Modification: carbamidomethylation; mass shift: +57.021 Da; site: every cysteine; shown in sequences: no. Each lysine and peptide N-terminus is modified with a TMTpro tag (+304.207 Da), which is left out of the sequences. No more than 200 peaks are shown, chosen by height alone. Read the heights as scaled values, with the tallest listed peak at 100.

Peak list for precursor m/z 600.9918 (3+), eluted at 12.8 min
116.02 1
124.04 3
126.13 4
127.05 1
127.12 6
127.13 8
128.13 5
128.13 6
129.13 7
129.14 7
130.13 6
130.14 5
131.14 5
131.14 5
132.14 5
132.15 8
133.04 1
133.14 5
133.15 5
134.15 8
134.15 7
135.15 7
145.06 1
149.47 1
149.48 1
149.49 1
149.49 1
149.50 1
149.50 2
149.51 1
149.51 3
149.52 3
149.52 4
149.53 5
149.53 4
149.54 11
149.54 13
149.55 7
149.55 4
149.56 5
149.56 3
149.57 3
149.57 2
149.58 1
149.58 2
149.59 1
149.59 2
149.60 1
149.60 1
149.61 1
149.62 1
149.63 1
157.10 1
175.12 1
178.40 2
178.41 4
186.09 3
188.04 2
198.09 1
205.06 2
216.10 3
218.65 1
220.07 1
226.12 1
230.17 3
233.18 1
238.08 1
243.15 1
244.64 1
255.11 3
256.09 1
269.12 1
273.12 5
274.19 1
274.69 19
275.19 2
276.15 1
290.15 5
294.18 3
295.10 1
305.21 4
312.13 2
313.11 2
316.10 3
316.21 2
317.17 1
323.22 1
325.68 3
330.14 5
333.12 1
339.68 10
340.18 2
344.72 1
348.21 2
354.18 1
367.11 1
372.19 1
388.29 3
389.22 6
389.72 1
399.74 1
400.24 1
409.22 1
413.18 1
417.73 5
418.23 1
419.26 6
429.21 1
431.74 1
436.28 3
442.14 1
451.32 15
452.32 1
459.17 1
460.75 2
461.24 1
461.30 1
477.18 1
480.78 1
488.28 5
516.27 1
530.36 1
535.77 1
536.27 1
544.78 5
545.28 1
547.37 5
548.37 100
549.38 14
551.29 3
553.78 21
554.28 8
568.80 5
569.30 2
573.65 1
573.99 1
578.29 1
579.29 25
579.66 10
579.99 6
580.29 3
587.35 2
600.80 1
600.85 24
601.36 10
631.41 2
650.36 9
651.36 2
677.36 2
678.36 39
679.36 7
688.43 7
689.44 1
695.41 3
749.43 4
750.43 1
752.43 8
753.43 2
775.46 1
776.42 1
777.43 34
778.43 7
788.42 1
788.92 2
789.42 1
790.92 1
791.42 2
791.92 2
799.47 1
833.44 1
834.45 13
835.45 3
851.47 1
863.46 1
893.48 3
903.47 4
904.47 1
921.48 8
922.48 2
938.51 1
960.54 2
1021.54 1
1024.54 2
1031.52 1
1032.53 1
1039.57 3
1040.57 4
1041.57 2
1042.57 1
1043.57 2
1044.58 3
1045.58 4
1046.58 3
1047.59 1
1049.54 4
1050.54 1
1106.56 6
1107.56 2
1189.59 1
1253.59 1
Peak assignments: y1 at 451.32, y2 at 548.37, y2^2+ at 274.69, y3 at 695.41, y3^2+ at 348.21, y4 at 752.43, y7 at 1024.54, b1 at 419.26, b2 at 579.29, b3 at 678.36, b4 at 777.43, b5 at 834.45, b6 at 921.48, b7 at 1049.54, b8 at 1106.56, b9 at 1253.59, y2-H2O at 530.36, y3-CH4SO at 631.41, y3-CH4SO^2+ at 316.21, y4-CH4SO at 688.43, y5-NH3 at 863.46, y7-CH4SO at 960.54, b6-H2O at 903.47, b7-H2O at 1031.52, b9-CH4SO at 1189.59, a2 at 551.29, a3 at 650.36, a4 at 749.43, a6 at 893.48, a7 at 1021.54, prec-CH4SO^3+ at 579.66, int GS-H2O at 127.05, int GS at 145.06, int VG at 157.10, int QG at 186.09, int SQ-H2O at 198.09, int GM[Oxidation] at 205.06, int SQ at 216.10, int GSQ-H2O at 255.11, int GSQ at 273.12, int GSQG at 330.14, int QGM[Oxidation] at 333.12, int VGSQ at 372.19, imm(C(cam)) at 133.04, whole tag at 305.21, reporter ion at 126.13, reporter ion at 127.12, reporter ion at 127.13, reporter ion at 128.13, reporter ion at 128.13, reporter ion at 129.13, reporter ion at 129.14, reporter ion at 130.13, reporter ion at 130.14, reporter ion at 131.14, reporter ion at 131.14, reporter ion at 132.14, reporter ion at 132.15, reporter ion at 133.14, reporter ion at 133.15, reporter ion at 134.15, reporter ion at 134.15, reporter ion at 135.15, y2^2+ M+1 at 275.19, y1 M+1 at 452.32, y2 M+1 at 549.38, prec-CH4SO^3+ M+1 at 579.99, b2 M+1 at 580.29, a3 M+1 at 651.36, b3 M+1 at 679.36, y4-CH4SO M+1 at 689.44, a4 M+1 at 750.43, y4 M+1 at 753.43, b4 M+1 at 778.43, b5 M+1 at 835.45, b6-H2O M+1 at 904.47, b6 M+1 at 922.48, b7-H2O M+1 at 1032.53, b7 M+1 at 1050.54, b8 M+1 at 1107.56
Candidates:
* NCVVGSQGM[Oxidation]PK | secure, 99%
Chemical formula: C63[13C]14H131N17[15N]4O23S2
Monoisotopic mass: 1799.9519 Da
Precursor error: +0.9 ppm
Explained intensity: 63%
Backbone bonds with an ion: 10 of 10
Protein: T-complex protein 1 subunit alpha (TCP1, P17987)
Peptide ends: one end was not made by the enzyme
Stretches of unproven order: none

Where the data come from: Derived from Homo sapiens. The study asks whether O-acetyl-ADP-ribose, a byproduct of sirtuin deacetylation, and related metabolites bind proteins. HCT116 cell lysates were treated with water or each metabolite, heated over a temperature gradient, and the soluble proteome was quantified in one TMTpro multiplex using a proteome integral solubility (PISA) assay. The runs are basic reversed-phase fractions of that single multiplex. Sample conditions: strain: HCT116; material: cell lysate; extract: soluble fraction after 48-58 °C heat gradient; multiplexed treatments: water control, O-acetyl-ADP-ribose, ADP-ribose, nicotinamide, NAD, AMP (1 mM each). The proteins underwent trypsin digestion. The fragmentation method was HCD, and the measurements were made on Orbitrap Fusion Lumos.